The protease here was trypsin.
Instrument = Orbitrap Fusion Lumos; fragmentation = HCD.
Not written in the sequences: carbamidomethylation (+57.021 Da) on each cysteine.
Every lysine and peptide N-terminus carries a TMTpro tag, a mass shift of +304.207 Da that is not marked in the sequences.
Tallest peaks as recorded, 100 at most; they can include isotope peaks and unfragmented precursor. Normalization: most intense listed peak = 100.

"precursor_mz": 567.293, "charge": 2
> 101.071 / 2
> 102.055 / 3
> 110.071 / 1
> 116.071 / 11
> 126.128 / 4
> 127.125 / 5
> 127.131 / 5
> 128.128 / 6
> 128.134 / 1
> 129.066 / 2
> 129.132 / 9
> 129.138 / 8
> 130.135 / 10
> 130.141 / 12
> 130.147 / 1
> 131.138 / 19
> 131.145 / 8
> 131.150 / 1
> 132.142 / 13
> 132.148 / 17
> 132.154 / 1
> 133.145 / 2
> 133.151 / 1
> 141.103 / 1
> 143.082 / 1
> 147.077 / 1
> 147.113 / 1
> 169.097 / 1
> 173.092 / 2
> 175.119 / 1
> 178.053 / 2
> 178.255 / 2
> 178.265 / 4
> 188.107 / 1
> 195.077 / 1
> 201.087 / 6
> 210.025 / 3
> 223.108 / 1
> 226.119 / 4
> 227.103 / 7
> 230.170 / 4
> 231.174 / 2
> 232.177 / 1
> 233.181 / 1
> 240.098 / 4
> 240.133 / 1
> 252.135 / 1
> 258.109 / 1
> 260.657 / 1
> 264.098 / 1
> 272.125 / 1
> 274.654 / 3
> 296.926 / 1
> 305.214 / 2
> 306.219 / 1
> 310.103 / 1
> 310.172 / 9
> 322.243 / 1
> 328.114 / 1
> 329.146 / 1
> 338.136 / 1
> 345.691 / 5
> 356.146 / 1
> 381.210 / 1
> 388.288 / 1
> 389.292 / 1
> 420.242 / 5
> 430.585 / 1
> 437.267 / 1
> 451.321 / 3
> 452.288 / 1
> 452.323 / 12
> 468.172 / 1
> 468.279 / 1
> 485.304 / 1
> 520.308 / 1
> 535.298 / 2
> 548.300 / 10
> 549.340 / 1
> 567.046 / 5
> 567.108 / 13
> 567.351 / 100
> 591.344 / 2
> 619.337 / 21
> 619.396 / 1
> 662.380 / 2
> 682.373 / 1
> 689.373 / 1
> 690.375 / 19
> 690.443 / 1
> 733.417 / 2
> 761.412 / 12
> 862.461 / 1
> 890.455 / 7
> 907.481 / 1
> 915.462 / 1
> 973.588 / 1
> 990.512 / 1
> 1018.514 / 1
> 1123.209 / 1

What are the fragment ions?
101.071 = Imm-Q; 102.055 = Imm-E; 116.071 = y1+; 126.128 = tag reporter; 127.125 = tag reporter; 127.131 = tag reporter; 128.128 = tag reporter; 128.134 = tag reporter; 129.132 = tag reporter; 129.138 = tag reporter; 130.135 = tag reporter; 130.141 = tag reporter; 130.147 = tag reporter; 131.138 = tag reporter; 131.145 = tag reporter; 131.150 = tag reporter; 132.142 = tag reporter; 132.148 = tag reporter; 132.154 = tag reporter; 133.145 = tag reporter; 133.151 = tag reporter; 143.082 = internal AA; 173.092 = internal AE-CO; 201.087 = internal AE; 226.119 = y2-H2O+; 227.103 = y2-NH3+; 240.098 = internal EQ-H2O; 258.109 = internal EQ; 272.125 = internal AAE; 305.214 = tag ion; 306.219 = tag ion iso1; 329.146 = internal AEQ; 356.146 = y3-NH3+; 420.242 = b1+; 520.308 = a2+; 548.300 = b2+; 591.344 = a3+; 619.337 = b3+; 662.380 = a4+; 690.375 = b4+; 733.417 = a5+; 761.412 = b5+; 862.461 = a6+; 890.455 = b6+; 990.512 = a7+; 1018.514 = b7+

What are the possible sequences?
DQAAAEQP, 0.99

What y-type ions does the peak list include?
y1.

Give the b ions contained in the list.
b1, b2, b3, b4, b5, b6 and b7.

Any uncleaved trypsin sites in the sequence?
Zero.

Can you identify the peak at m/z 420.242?
The ion at m/z 420.242 is b1+, corresponding to the first residue (D), charge 1+.